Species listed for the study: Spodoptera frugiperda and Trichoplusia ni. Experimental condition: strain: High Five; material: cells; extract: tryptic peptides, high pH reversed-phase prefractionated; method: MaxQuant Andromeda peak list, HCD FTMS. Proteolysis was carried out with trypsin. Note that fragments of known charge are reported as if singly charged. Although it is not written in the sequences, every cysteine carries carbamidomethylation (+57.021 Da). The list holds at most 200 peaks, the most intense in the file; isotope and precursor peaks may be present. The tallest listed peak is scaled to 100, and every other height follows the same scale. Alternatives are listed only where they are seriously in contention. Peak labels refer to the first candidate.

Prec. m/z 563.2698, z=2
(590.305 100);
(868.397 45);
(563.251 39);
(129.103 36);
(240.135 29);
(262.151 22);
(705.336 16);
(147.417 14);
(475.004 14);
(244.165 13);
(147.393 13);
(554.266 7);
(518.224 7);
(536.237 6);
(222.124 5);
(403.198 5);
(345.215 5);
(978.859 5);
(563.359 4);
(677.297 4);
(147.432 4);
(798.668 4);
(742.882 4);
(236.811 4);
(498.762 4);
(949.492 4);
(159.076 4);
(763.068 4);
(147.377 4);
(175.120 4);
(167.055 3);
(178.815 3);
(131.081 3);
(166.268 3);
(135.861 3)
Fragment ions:
mz,ion
175.120,y1+
590.305,y5+
705.336,y6+
868.397,y7+
536.237,b4+
240.135,b2-H2O+
403.198,b3-H2O+
518.224,b4-H2O+
554.266,precursor-H2O++
Leading candidate: EKYDPNGFR
Match confidence: near certain, 99%
Modified residues: none | Chemical formula: C50H72N14O16 | Mass error: -0.0 ppm | Intensity explained: 50% | Cleavages seen: 4 of 8 | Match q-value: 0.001 | Measured neutral mass: 1124.525 Da